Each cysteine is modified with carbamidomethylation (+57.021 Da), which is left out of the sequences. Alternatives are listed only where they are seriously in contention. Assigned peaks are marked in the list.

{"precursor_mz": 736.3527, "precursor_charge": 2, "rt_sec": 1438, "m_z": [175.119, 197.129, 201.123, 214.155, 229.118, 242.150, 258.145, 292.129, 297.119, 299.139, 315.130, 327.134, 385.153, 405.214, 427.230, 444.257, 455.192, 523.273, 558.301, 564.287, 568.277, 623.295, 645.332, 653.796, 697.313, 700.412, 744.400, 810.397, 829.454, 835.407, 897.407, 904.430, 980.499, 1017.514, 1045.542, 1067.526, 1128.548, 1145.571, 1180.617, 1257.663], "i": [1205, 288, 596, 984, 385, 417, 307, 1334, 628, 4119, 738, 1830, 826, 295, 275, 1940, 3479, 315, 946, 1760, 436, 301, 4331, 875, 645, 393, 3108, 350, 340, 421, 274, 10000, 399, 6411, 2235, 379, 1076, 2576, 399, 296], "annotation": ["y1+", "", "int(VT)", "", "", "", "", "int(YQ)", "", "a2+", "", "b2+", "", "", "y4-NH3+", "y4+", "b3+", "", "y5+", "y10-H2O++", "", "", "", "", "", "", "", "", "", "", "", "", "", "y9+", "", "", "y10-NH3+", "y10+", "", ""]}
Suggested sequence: YYQVCVTNPTAR 90%
PTMs: only the fixed ones
Calculated mass: 1470.6925 Da
Precursor error: -1.2 ppm
Bonds covered: 5 of 11
Residues the ladder does not order: V4-T7, P9-A11

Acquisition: Organism: Nicotiana benthamiana. Recorded for this sample: material: leaf. Cleavage enzyme: trypsin. MS instrument: Q Exactive | fragmentation: HCD.